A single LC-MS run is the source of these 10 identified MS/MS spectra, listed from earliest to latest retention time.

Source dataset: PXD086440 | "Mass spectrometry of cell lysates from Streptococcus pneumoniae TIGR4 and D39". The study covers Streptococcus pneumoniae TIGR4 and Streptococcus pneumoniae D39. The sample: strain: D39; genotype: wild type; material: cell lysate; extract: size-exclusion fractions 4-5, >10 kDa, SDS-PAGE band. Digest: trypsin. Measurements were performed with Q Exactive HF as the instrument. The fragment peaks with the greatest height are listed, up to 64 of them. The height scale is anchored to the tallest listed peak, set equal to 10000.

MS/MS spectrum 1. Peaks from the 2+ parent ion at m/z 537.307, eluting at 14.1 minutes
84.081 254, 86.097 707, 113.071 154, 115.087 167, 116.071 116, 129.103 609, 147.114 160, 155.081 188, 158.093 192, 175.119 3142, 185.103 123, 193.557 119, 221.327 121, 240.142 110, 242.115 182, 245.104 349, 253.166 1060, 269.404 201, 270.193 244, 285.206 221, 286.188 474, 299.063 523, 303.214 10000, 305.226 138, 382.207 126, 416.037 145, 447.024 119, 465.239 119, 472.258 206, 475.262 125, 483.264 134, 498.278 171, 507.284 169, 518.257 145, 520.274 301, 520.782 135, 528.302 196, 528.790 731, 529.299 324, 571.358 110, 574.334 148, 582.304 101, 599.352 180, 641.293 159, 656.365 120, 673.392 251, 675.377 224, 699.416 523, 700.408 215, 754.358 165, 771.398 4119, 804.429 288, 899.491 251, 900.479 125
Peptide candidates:
1. IRETVGDKR: near certain, 99%
Theoretical neutral mass: 1072.5989 Da; Protein match: GMP synthase [glutamine-hydrolyzing] (guaA, Q04JQ8); Neutral mass: 1072.599 Da
Annotation:
84.081 254 "imm(K-NH3)", 86.097 707 "imm(L/I)", 113.071 154 "?", 115.087 167 "?", 116.071 116 "?", 129.103 609 "?", 147.114 160 "?", 155.081 188 "?", 158.093 192 "y1-NH3", 175.119 3142 "y1", 185.103 123 "?", 193.557 119 "?", 221.327 121 "?", 240.142 110 "?", 242.115 182 "?", 245.104 349 "?", 253.166 1060 "b2-NH3", 269.404 201 "?", 270.193 244 "b2", 285.206 221 "?", 286.188 474 "y2-NH3", 299.063 523 "?", 303.214 10000 "y2", 305.226 138 "?", 382.207 126 "b3-NH3", 416.037 145 "?", 447.024 119 "?", 465.239 119 "?", 472.258 206 "y8-NH3²⁺", 475.262 125 "y4", 483.264 134 "?", 498.278 171 "?", 507.284 169 "?", 518.257 145 "?", 520.274 301 "?", 520.782 135 "?", 528.302 196 "p-H2O²⁺", 528.790 731 "p-NH3²⁺", 529.299 324 "?", 571.358 110 "a5", 574.334 148 "y5", 582.304 101 "?", 599.352 180 "b5", 641.293 159 "?", 656.365 120 "b6", 673.392 251 "?", 675.377 224 "y6", 699.416 523 "?", 700.408 215 "?", 754.358 165 "?", 771.398 4119 "b7", 804.429 288 "y7", 899.491 251 "b8", 900.479 125 "?"

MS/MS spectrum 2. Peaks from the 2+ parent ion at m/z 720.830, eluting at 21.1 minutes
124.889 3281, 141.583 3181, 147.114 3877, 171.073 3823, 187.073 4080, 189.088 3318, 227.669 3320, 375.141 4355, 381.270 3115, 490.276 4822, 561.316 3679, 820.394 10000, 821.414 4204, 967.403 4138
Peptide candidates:
1. STGEVM(ox)GSDATLEK: very likely, 90%
Theoretical neutral mass: 1439.6450 Da; Protein match: Carbamoyl phosphate synthase large chain (carB, Q04K48); Neutral mass: 1439.645 Da
Annotation:
124.889 3281 "?", 141.583 3181 "?", 147.114 3877 "y1", 171.073 3823 "b2-H2O", 187.073 4080 "internal-GE", 189.088 3318 "b2", 227.669 3320 "?", 375.141 4355 "?", 381.270 3115 "?", 490.276 4822 "?", 561.316 3679 "y5", 820.394 10000 "y8", 821.414 4204 "?", 967.403 4138 "?"

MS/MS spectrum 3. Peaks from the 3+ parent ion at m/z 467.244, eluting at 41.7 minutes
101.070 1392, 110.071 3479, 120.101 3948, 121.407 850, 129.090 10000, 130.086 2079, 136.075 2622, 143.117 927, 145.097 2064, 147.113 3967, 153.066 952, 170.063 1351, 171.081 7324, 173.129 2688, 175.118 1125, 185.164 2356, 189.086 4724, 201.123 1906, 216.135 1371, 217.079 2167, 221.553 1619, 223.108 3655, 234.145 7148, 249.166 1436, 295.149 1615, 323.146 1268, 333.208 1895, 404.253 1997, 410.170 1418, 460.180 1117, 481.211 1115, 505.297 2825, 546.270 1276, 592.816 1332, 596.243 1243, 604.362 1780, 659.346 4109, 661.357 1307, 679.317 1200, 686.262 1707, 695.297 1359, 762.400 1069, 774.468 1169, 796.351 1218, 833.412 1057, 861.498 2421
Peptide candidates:
1. TDGGAHSAVVTAVSK: near certain, 99%
Theoretical neutral mass: 1398.7103 Da; Protein match: Alcohol dehydrogenase (SPD_0265, A0A0H2ZPZ1); Neutral mass: 1398.710 Da
Annotation:
101.070 1392 "?", 110.071 3479 "imm(H)", 120.101 3948 "?", 121.407 850 "?", 129.090 10000 "?", 130.086 2079 "y1-NH3", 136.075 2622 "?", 143.117 927 "?", 145.097 2064 "?", 147.113 3967 "y1", 153.066 952 "?", 170.063 1351 "?", 171.081 7324 "?", 173.129 2688 "?", 175.118 1125 "?", 185.164 2356 "?", 189.086 4724 "a2", 201.123 1906 "?", 216.135 1371 "y2-H2O", 217.079 2167 "b2", 221.553 1619 "?", 223.108 3655 "?", 234.145 7148 "y2", 249.166 1436 "?", 295.149 1615 "?", 323.146 1268 "internal-GGAH", 333.208 1895 "y3", 404.253 1997 "y4", 410.170 1418 "?", 460.180 1117 "?", 481.211 1115 "?", 505.297 2825 "y5", 546.270 1276 "?", 592.816 1332 "?", 596.243 1243 "?", 604.362 1780 "y6", 659.346 4109 "?", 661.357 1307 "?", 679.317 1200 "?", 686.262 1707 "?", 695.297 1359 "?", 762.400 1069 "?", 774.468 1169 "y8", 796.351 1218 "b9", 833.412 1057 "?", 861.498 2421 "y9"

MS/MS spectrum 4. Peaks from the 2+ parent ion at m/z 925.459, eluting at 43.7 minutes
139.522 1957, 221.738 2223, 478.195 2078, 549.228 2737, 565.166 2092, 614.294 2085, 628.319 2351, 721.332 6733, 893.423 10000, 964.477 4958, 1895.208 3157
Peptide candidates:
1. RHYAHIDAPGHADYVK: very likely, 90%
Theoretical neutral mass: 1848.9020 Da; Protein match: Elongation factor Tu (tuf, Q04N79); Neutral mass: 1848.903 Da
Annotation:
139.522 1957 "?", 221.738 2223 "?", 478.195 2078 "?", 549.228 2737 "?", 565.166 2092 "?", 614.294 2085 "?", 628.319 2351 "b11²⁺", 721.332 6733 "b13²⁺", 893.423 10000 "b7", 964.477 4958 "b8", 1895.208 3157 "?"

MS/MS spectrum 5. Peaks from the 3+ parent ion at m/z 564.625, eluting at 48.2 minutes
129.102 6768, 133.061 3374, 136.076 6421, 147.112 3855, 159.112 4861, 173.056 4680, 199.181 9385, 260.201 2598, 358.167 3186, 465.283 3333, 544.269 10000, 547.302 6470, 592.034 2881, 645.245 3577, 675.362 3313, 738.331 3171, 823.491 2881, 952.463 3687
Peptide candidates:
1. SVKGDGPVNYQGTEIK: very likely, 90%
Theoretical neutral mass: 1690.8526 Da; Protein match: Lysine--tRNA ligase (lysS, Q04LI2); Neutral mass: 1690.853 Da
Annotation:
129.102 6768 "y1-H2O", 133.061 3374 "?", 136.076 6421 "imm(Y)", 147.112 3855 "y1", 159.112 4861 "a2", 173.056 4680 "internal-GD", 199.181 9385 "?", 260.201 2598 "y2", 358.167 3186 "internal-KGDG", 465.283 3333 "?", 544.269 10000 "b6", 547.302 6470 "y5", 592.034 2881 "?", 645.245 3577 "?", 675.362 3313 "y6", 738.331 3171 "?", 823.491 2881 "?", 952.463 3687 "y8"

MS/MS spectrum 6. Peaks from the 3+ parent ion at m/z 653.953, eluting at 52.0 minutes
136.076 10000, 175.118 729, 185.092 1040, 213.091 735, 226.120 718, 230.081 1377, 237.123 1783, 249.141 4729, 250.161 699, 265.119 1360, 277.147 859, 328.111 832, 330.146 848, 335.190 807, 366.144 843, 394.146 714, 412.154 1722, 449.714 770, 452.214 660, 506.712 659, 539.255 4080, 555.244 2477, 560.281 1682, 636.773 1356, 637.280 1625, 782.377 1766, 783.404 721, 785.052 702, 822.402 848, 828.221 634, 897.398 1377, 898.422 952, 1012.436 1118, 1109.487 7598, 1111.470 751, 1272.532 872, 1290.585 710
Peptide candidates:
1. LYM(ox)TYYPDDKDSYNR: near certain, 99%
Theoretical neutral mass: 1958.8356 Da; Protein match: Alanine--tRNA ligase (alaS, Q04JW5); Neutral mass: 1958.837 Da
Annotation:
136.076 10000 "imm(Y)", 175.118 729 "y1", 185.092 1040 "?", 213.091 735 "?", 226.120 718 "?", 230.081 1377 "?", 237.123 1783 "internal-TY-CO", 249.141 4729 "?", 250.161 699 "?", 265.119 1360 "internal-TY", 277.147 859 "?", 328.111 832 "internal-PDD", 330.146 848 "?", 335.190 807 "?", 366.144 843 "?", 394.146 714 "?", 412.154 1722 "internal-YM(ox)T", 449.714 770 "?", 452.214 660 "y3", 506.712 659 "y8²⁺", 539.255 4080 "y4", 555.244 2477 "y9²⁺", 560.281 1682 "?", 636.773 1356 "y10²⁺", 637.280 1625 "y10²⁺ M+1", 782.377 1766 "y6", 783.404 721 "?", 785.052 702 "?", 822.402 848 "?", 828.221 634 "?", 897.398 1377 "y7", 898.422 952 "?", 1012.436 1118 "y8", 1109.487 7598 "y9", 1111.470 751 "?", 1272.532 872 "y10", 1290.585 710 "?"

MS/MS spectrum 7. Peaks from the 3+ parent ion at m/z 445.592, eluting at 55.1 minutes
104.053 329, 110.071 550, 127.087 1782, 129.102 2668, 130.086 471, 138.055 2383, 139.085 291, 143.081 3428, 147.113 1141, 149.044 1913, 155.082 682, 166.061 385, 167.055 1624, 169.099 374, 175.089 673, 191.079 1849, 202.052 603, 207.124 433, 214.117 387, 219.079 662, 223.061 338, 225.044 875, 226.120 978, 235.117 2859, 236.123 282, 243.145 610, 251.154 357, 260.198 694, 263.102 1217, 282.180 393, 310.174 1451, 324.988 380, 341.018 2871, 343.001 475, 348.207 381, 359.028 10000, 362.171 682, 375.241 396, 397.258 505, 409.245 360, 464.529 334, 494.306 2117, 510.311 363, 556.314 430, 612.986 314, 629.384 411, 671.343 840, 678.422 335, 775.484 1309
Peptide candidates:
1. AM(ox)VNKPALPHLK: very likely, 90%
Theoretical neutral mass: 1333.7540 Da; Protein match: Elongation factor Ts (tsf, Q04HW4); Neutral mass: 1333.754 Da
Annotation:
104.053 329 "imm(M)", 110.071 550 "imm(H)", 127.087 1782 "?", 129.102 2668 "y1-H2O", 130.086 471 "y1-NH3", 138.055 2383 "?", 139.085 291 "?", 143.081 3428 "?", 147.113 1141 "y1", 149.044 1913 "?", 155.082 682 "b2-CH4SO", 166.061 385 "?", 167.055 1624 "?", 169.099 374 "?", 175.089 673 "?", 191.079 1849 "?", 202.052 603 "?", 207.124 433 "?", 214.117 387 "?", 219.079 662 "b2", 223.061 338 "?", 225.044 875 "?", 226.120 978 "?", 235.117 2859 "?", 236.123 282 "?", 243.145 610 "?", 251.154 357 "?", 260.198 694 "y2", 263.102 1217 "?", 282.180 393 "?", 310.174 1451 "?", 324.988 380 "?", 341.018 2871 "?", 343.001 475 "?", 348.207 381 "?", 359.028 10000 "?", 362.171 682 "?", 375.241 396 "?", 397.258 505 "y3", 409.245 360 "?", 464.529 334 "?", 494.306 2117 "y4", 510.311 363 "?", 556.314 430 "?", 612.986 314 "?", 629.384 411 "?", 671.343 840 "?", 678.422 335 "y6", 775.484 1309 "y7"

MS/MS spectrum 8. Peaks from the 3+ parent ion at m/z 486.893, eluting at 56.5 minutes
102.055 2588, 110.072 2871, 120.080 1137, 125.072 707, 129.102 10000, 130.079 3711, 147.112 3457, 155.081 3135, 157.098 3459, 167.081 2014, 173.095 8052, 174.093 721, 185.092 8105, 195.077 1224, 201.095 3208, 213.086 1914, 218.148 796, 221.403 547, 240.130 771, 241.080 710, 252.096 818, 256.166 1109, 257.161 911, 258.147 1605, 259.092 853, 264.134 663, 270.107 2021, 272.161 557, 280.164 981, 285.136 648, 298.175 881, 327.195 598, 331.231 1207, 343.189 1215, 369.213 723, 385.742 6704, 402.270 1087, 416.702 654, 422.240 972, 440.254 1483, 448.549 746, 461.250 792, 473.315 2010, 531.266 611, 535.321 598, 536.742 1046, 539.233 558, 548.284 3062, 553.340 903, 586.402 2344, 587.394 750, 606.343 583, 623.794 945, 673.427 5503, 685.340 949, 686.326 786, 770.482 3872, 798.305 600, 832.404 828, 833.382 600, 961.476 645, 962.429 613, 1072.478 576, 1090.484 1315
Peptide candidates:
1. DPGVEEFHSWQK: near certain, 99%
Theoretical neutral mass: 1457.6575 Da; Protein match: N-acetylglucosamine-6-phosphate deacetylase (nagA, A0A0H2ZNU1); Neutral mass: 1457.657 Da
Annotation:
102.055 2588 "imm(E)", 110.072 2871 "imm(H)", 120.080 1137 "imm(F)", 125.072 707 "?", 129.102 10000 "y1-H2O", 130.079 3711 "?", 147.112 3457 "y1", 155.081 3135 "?", 157.098 3459 "?", 167.081 2014 "?", 173.095 8052 "?", 174.093 721 "?", 185.092 8105 "a2", 195.077 1224 "b2-H2O", 201.095 3208 "?", 213.086 1914 "b2", 218.148 796 "?", 221.403 547 "?", 240.130 771 "?", 241.080 710 "?", 252.096 818 "b3-H2O", 256.166 1109 "?", 257.161 911 "y2-H2O", 258.147 1605 "y2-NH3", 259.092 853 "?", 264.134 663 "?", 270.107 2021 "b3", 272.161 557 "?", 280.164 981 "?", 285.136 648 "?", 298.175 881 "?", 327.195 598 "?", 331.231 1207 "?", 343.189 1215 "?", 369.213 723 "?", 385.742 6704 "?", 402.270 1087 "?", 416.702 654 "y6²⁺", 422.240 972 "?", 440.254 1483 "?", 448.549 746 "y11³⁺", 461.250 792 "y3", 473.315 2010 "?", 531.266 611 "?", 535.321 598 "?", 536.742 1046 "y8-H2O²⁺", 539.233 558 "internal-HSWQ", 548.284 3062 "y4", 553.340 903 "?", 586.402 2344 "?", 587.394 750 "?", 606.343 583 "?", 623.794 945 "y10²⁺", 673.427 5503 "?", 685.340 949 "y5", 686.326 786 "?", 770.482 3872 "?", 798.305 600 "?", 832.404 828 "y6", 833.382 600 "?", 961.476 645 "?", 962.429 613 "?", 1072.478 576 "y8-H2O", 1090.484 1315 "y8"

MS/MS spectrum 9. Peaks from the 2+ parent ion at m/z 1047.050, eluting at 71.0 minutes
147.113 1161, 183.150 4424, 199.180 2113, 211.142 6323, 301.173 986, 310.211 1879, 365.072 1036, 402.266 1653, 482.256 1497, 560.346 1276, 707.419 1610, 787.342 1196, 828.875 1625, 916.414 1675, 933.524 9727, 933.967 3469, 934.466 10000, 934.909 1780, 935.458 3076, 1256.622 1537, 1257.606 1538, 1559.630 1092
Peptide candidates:
1. LIPIVGDEHADPEFGTGVVK: very likely, 90%
Theoretical neutral mass: 2092.0841 Da; Protein match: Valine--tRNA ligase (valS, Q8DQU7); Neutral mass: 2092.085 Da
Annotation:
147.113 1161 "y1", 183.150 4424 "?", 199.180 2113 "a2", 211.142 6323 "?", 301.173 986 "?", 310.211 1879 "internal-PIV", 365.072 1036 "?", 402.266 1653 "y4", 482.256 1497 "?", 560.346 1276 "y6", 707.419 1610 "y7", 787.342 1196 "?", 828.875 1625 "?", 916.414 1675 "?", 933.524 9727 "?", 933.967 3469 "y18²⁺", 934.466 10000 "?", 934.909 1780 "?", 935.458 3076 "?", 1256.622 1537 "y12", 1257.606 1538 "?", 1559.630 1092 "?"

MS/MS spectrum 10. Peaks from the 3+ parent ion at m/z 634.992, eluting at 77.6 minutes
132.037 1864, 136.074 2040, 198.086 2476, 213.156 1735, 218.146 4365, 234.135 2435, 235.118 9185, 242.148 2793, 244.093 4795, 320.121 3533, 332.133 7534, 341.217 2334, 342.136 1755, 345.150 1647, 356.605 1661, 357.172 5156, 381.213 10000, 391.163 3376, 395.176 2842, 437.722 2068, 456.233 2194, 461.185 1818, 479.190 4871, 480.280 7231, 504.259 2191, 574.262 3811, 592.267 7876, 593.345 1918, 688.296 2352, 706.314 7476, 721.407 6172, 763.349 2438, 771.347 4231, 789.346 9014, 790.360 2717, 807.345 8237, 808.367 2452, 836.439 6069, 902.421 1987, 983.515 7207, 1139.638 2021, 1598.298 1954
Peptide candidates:
1. HPDEINTLFDGAIVYAK: near certain, 99%
Theoretical neutral mass: 1901.9523 Da; Protein match: Aminopeptidase (pepN, A0A0H2ZN13); Neutral mass: 1901.954 Da
Annotation:
132.037 1864 "?", 136.074 2040 "imm(Y)", 198.086 2476 "?", 213.156 1735 "?", 218.146 4365 "y2", 234.135 2435 "?", 235.118 9185 "b2", 242.148 2793 "internal-GAI", 244.093 4795 "internal-DGA", 320.121 3533 "internal-FDG", 332.133 7534 "b3-H2O", 341.217 2334 "internal-GAIV", 342.136 1755 "?", 345.150 1647 "b6-NH3²⁺", 356.605 1661 "?", 357.172 5156 "?", 381.213 10000 "y3", 391.163 3376 "?", 395.176 2842 "b7-H2O²⁺", 437.722 2068 "?", 456.233 2194 "?", 461.185 1818 "?", 479.190 4871 "b4", 480.280 7231 "y4", 504.259 2191 "?", 574.262 3811 "b5-H2O", 592.267 7876 "b5", 593.345 1918 "?", 688.296 2352 "b6-H2O", 706.314 7476 "b6", 721.407 6172 "?", 763.349 2438 "?", 771.347 4231 "?", 789.346 9014 "b7-H2O", 790.360 2717 "?", 807.345 8237 "?", 808.367 2452 "?", 836.439 6069 "y8", 902.421 1987 "b8-H2O", 983.515 7207 "y9", 1139.638 2021 "?", 1598.298 1954 "?"